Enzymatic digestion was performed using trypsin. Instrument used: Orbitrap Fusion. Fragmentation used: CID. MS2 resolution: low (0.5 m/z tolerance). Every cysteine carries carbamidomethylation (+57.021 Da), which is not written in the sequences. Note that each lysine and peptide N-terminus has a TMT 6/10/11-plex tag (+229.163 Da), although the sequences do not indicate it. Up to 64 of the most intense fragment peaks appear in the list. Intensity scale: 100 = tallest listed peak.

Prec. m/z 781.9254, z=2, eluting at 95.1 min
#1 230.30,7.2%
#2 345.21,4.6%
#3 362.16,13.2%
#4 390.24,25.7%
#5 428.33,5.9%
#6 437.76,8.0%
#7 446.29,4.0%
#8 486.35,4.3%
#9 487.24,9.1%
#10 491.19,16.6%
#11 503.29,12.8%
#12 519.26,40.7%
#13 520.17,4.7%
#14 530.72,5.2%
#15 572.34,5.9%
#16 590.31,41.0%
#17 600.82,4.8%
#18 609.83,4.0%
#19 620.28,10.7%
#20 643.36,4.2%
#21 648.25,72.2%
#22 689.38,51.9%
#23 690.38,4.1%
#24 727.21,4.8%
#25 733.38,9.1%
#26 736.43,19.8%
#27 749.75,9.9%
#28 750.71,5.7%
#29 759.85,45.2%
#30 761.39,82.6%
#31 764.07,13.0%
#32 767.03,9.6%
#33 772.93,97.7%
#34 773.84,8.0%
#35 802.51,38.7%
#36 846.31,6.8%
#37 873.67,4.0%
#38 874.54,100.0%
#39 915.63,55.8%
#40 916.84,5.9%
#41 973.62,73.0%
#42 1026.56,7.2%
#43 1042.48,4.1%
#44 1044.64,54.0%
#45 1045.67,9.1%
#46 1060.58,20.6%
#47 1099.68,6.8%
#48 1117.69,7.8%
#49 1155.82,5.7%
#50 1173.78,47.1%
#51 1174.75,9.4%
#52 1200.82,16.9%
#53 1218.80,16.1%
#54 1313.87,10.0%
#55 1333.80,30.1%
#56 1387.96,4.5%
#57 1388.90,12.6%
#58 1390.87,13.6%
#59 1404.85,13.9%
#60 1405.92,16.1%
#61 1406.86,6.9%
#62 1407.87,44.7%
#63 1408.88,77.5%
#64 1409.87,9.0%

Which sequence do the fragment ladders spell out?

The precursor appears at m/z 781.9254 with charge 2+; its neutral mass is 1561.836 Da.

Take water plus a proton (19.018) as the start and read the y series from the C-terminus:
y? 345.21: +326.19 = maybe Y + Y
y? 446.29: +101.08 = T
y? 503.29: +57.00 = G
y? 590.31: +87.02 = S
y? 689.38: +99.07 = V
y? 802.51: +113.13 = L/I
y? 915.63: +113.12 = L/I
y? 1044.64: +129.01 = E
y? 1173.78: +129.14 = E
From the end of the y ladder to the whole peptide (MH+): 389.06 = C(+57.02) with the terminal +229.16

We read the b series from the N-terminus, starting from a proton (1.007):
b1 390.24: +389.23 = C(+57.02) with the terminal +229.16
b2 519.26: +129.02 = E
b3 648.25: +128.99 = E
b4 761.39: +113.14 = L/I
b5 874.54: +113.15 = L/I
b6 973.62: +99.08 = V
b7 1060.58: +86.96 = S
b8 1117.69: +57.11 = G
b9 1218.80: +101.11 = T
b11 1388.90: +170.10 = possibly A + V, or G + L/I
The gap from the last b ion to the whole peptide (MH+, less water) is 155.93, which corresponds to R

Together the steps give CEELLVSGT(170.10 Da)R, with each open stretch written as its mass. Any L could be I.

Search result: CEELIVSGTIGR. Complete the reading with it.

Gap 170.10 -> IG (170.106)
Its calculated mass is 1561.834 Da, and the precursor gives 1561.836.

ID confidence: 0.99
Fragment matches:
345.21  y3
362.16  a1
390.24  b1
428.33  y4-H2O
446.29  y4
486.35  y5-NH3
491.19  a2
503.29  y5
519.26  b2
520.17  b2 isotope
572.34  y6-H2O
590.31  y6
620.28  a3
648.25  b3
689.38  y7
690.38  y7 isotope
733.38  a4
761.39  b4
772.93  precursor-H2O^2+
802.51  y8
874.54  b5
915.63  y9
973.62  b6
1026.56  y10-H2O
1042.48  b7-H2O
1044.64  y10
1045.67  y10 isotope
1060.58  b7
1099.68  b8-H2O
1117.69  b8
1155.82  y11-H2O
1173.78  y11
1174.75  y11 isotope
1218.80  b9
1313.87  b10-H2O
1388.90  b11